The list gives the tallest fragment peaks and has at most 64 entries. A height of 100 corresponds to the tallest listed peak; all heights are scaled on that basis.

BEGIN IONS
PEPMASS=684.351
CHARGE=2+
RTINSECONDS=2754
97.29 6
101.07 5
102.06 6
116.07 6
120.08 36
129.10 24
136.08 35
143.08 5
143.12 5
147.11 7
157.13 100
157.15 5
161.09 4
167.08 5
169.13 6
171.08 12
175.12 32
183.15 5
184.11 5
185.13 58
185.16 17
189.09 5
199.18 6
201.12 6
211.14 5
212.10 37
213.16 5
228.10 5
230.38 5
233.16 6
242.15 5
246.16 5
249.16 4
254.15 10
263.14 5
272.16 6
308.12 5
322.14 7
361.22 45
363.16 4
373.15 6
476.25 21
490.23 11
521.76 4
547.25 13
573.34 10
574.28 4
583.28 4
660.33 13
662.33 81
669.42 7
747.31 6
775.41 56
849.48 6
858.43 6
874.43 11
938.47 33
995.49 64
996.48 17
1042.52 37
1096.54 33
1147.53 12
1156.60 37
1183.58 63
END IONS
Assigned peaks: 136.08 = imm. Y, 157.13 = a2, 161.09 = int. ST-CO, 171.08 = int. ST-H2O, 175.12 = y1, 185.13 = b2, 189.09 = int. ST, 201.12 = int. LS, 254.15 = b3-H2O, 272.16 = b3, 322.14 = int. TGY, 361.22 = y3, 476.25 = y4, 583.28 = y10-H2O^2+, 662.33 = y5, 775.41 = y6, 938.47 = y7, 995.49 = y8, 1096.54 = y9, 1183.58 = y10
Candidate peptides:
- ALSTGYIWDSVR 99%
Molecular formula: C62H94N16O19
Theoretical neutral mass: 1366.6881 Da
Matched intensity: 60%
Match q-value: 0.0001
Taxon: Toxoplasma gondii
Residues whose order the peaks leave open: A1-L2, S10-V11

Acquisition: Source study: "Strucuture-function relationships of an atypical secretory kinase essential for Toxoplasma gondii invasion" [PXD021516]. Organism(s): Toxoplasma gondii GT1. The enzyme used for digestion was trypsin. Run on Q Exactive Plus.